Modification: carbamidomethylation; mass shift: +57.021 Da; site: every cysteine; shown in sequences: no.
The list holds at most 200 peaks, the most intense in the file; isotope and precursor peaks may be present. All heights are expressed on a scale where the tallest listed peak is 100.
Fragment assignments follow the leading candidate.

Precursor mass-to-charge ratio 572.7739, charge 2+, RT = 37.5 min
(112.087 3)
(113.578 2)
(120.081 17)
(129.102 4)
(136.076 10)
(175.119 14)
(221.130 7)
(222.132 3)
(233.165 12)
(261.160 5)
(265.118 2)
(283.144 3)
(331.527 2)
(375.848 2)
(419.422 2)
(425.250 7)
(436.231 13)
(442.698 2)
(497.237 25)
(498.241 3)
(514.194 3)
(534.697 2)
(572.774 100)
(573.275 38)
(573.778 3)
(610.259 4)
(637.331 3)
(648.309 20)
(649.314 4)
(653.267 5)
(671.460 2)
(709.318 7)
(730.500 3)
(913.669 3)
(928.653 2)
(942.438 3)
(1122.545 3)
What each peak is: 175.119 is y1 +R, 436.231 is y3 +NF, 648.309 is y5 +PD, 442.698 is y7 2+ +VD(na), 261.160 is b2 +LF, 497.237 is b4 +VD(na), 709.318 is b6 +PD, 233.165 is a2, 572.774 is prec 2+, 112.087 is imm. R-NH3, 120.081 is imm. F, 498.241 is b4 13C, 573.275 is prec 2+ 13C, 573.778 is prec 2+ 13C2, 649.314 is y5 13C
First choice: LFVDPDNFR + a sodium ion in place of a proton (+21.982 Da) (site open) - fairly high, 85%
Protein match: Hemoglobin subunit beta-1 (HBB1, C0H824)
Protein positions: 164-172
Organism: Salmo salar
Measured neutral mass: 1143.533 Da

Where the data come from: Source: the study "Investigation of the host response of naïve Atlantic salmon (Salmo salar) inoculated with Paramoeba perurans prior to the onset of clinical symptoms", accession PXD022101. The origin of the sample is Salmo salar. Recorded for this sample: material: blood serum. For digestion, trypsin was used. These are HCD spectra acquired on Q Exactive.